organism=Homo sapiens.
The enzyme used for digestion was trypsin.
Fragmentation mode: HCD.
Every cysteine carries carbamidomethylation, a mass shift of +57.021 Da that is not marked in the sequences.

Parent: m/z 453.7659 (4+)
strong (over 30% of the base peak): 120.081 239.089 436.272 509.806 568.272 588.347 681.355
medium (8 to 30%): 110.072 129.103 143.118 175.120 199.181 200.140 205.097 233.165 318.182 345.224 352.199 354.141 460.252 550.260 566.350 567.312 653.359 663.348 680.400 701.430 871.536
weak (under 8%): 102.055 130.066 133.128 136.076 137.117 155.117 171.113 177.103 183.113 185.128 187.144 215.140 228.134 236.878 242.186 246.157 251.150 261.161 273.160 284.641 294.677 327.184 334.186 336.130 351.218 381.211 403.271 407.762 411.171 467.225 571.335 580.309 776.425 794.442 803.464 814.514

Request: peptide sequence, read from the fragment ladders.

The precursor has m/z 453.7659 and charge 4+, which gives a neutral mass of 1811.034 Da.

y ladder (C-terminus first), start = water + proton (19.018):
y1 175.120: +156.102 = R
y2 246.157: +71.037 = A
y3 345.224: +99.067 = V
y4 460.252: +115.028 = D
y5 588.347: +128.095 = K
y6 701.430: +113.083 = L/I
y7 814.514: +113.084 = L/I
y8 871.536: +57.022 = G
Whole peptide (MH+) minus the last y ion: 940.51 = an open gap

The b ions, taken from the N-terminus, build up from a proton (1.007):
b2 215.140: +214.133 = tentatively L/I + T, order unknown
b3 352.199: +137.059 = H
b5 568.272: +216.073 = tentatively D + T, or E + S, order unknown
b6 681.355: +113.083 = L/I
b7 794.442: +113.087 = L/I

Given the precursor mass, the b ion at 794.442 and the y ion at 871.536 break bonds that are 147.07 apart: F

That gives [214.133 Da]H[216.073 Da]LLFGLLKDVAR; these steps do not settle the rest. Any L could be I.

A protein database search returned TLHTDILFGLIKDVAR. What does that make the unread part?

- TL: calculated 214.132, observed 214.133
- TD: calculated 216.075, observed 216.073
Total: 1811.031 Da calculated, 1811.034 Da from the precursor.

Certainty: very high
What each peak is: 110.072 (imm H), 120.081 (imm F), 143.118 (int GL-CO), 171.113 (int GL), 175.120 (y1+), 177.103 (int FG-CO), 187.144 (a2+), 205.097 (int FG), 215.140 (b2+), 233.165 (int LF-CO), 242.186 (int IK), 246.157 (y2+), 251.150 (int LH), 261.161 (int LF), 284.641 (b5++), 294.677 (y5++), 318.182 (int LFG), 334.186 (b3-H2O+), 336.130 (int HTD-H2O), 345.224 (y3+), 351.218 (y6++), 352.199 (b3+), 354.141 (int HTD), 407.762 (y7++), 436.272 (y8++), 460.252 (y4+), 467.225 (int LHTD), 509.806 (y9++), 550.260 (b5-H2O+), 566.350 (y10++), 568.272 (b5+), 588.347 (y5+), 653.359 (a6+), 663.348 (b6-H2O+), 680.400 (y12++), 681.355 (b6+), 701.430 (y6+), 776.425 (b7-H2O+), 794.442 (b7+), 814.514 (y7+), 871.536 (y8+)